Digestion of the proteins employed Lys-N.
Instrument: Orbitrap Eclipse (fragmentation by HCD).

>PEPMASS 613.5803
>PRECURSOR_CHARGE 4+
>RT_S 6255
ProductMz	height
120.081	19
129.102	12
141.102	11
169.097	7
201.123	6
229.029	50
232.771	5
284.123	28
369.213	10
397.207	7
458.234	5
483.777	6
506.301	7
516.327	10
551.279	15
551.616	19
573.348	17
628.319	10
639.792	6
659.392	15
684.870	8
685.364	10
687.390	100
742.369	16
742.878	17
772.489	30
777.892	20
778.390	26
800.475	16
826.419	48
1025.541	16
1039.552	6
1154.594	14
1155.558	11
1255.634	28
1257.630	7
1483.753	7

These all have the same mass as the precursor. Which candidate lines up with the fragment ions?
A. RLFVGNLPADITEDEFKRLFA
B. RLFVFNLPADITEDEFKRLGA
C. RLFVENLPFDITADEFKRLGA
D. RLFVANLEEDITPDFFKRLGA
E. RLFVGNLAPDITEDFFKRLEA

Option A.

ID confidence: almost certain
Marked peaks: 120.081 [Imm-F] | 141.102 [int(PA-CO)] | 169.097 [int(PA)] | 284.123 [int(PAD)] | 397.207 [int(LPAD)] | 506.301 [y4] | 516.327 [b4] | 551.279 [y14^3+] | 551.616 [y14^3+ M+1] | 573.348 [b5] | 628.319 [y10^2+] | 684.870 [y11^2+] | 687.390 [b6] | 742.369 [y12^2+] | 742.878 [y12^2+ M+1] | 777.892 [y13^2+] | 778.390 [y13^2+ M+1] | 800.475 [b7] | 826.419 [y14^2+] | 1025.541 [y8] | 1154.594 [y9] | 1255.634 [y10] | 1483.753 [y12]